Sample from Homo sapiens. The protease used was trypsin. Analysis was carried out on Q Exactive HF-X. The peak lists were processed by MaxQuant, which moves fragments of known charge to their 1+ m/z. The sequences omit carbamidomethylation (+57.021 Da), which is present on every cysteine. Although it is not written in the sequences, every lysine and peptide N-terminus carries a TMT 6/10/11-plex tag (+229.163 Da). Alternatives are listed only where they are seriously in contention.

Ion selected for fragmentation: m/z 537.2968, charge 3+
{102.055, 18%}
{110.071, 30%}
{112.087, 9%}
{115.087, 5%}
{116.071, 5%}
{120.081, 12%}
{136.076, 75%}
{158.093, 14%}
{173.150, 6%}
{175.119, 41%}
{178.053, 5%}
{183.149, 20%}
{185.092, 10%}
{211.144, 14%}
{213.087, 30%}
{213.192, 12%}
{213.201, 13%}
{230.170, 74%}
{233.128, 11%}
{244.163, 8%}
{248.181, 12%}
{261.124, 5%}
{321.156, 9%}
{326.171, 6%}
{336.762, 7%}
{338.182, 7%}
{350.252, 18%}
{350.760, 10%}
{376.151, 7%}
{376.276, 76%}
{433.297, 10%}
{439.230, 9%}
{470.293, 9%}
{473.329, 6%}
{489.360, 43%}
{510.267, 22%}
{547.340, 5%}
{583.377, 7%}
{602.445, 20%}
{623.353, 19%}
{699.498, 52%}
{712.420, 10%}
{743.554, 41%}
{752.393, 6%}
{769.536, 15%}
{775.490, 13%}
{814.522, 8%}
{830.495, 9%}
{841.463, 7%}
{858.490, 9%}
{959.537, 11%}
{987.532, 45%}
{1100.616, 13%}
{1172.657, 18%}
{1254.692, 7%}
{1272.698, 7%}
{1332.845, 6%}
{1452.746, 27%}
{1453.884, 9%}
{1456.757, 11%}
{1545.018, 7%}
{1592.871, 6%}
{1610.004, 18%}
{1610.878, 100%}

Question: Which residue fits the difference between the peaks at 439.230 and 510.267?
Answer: The distance between the peaks is 71.037, which fits the residue mass of alanine (A), 71.037.

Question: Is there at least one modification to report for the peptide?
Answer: Affirmative: deamidation on Q5.

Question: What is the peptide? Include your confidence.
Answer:
1) TRLEQ(+0.98)EIATYR (98%)

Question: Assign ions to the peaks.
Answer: 175.119 -> y1+ | 338.182 -> y2+ | 439.230 -> y3+ | 510.267 -> y4+ | 623.353 -> y5+ | 752.393 -> y6+ | 244.163 -> b2++ | 858.490 -> b5+ | 987.532 -> b6+ | 1100.616 -> b7+ | 1272.698 -> b9+ | 158.093 -> y1-NH3+ | 321.156 -> y2-NH3+ | 470.293 -> b2-NH3+ | 583.377 -> b3-NH3+ | 712.420 -> b4-NH3+ | 841.463 -> b5-NH3+ | 1254.692 -> b9-H2O+ | 830.495 -> a5+ | 959.537 -> a6+ | 102.055 -> E immonium | 112.087 -> R-NH3 immonium | 136.076 -> Y immonium | 230.170 -> tag ion

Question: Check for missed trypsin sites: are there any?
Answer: 1: after R2.

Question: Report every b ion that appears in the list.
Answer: b2, b5, b6, b7 and b9.

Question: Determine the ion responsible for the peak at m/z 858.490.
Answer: m/z 858.490 represents b5+, namely the first 5 residues (TRLEQ), charge 1+.

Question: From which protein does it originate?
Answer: Keratin, type I cytoskeletal 20 (KRT20, P35900), residues 361 to 371 (shared; other genes: 5).